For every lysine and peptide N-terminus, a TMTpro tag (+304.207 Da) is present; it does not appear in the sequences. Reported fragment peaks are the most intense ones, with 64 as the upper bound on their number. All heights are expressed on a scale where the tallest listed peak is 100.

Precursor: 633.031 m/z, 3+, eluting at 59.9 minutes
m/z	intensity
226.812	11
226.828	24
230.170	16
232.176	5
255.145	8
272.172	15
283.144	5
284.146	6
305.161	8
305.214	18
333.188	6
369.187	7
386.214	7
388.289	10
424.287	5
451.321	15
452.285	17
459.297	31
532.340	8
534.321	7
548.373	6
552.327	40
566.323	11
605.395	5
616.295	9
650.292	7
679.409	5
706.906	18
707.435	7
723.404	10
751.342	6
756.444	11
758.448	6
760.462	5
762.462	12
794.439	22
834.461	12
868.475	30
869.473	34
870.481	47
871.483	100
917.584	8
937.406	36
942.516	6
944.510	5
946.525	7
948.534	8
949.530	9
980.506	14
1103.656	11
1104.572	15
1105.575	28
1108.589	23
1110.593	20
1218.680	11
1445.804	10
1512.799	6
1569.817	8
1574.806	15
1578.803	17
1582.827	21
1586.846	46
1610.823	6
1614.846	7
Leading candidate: FNIDADKVNPR - very high
Elemental formula: C72[13C]14H139N19[15N]4O24
Theoretical neutral mass: 1896.0714 Da
Matched intensity: 29%
Bonds covered: 8 of 10
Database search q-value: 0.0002
Precursor neutral mass: 1896.071 Da
Residues whose order the peaks leave open: A5-D6, P10-R11
Marked peaks:
y7++	552.327
y5++	459.297
b4	794.439
b7++	706.906
whole tag	305.214
b1	452.285
y2	272.172
b6	980.506
b8++	756.444
b2	566.323
y7	1103.656
y8	1218.680
y10	1445.804
y10++	723.404
y2-NH3	255.145
y5	917.584
y3-NH3	369.187
y3	386.214
b3	679.409
a1	424.287

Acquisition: The protein sample was treated with trypsin for digestion. Recorded on Orbitrap Fusion Lumos.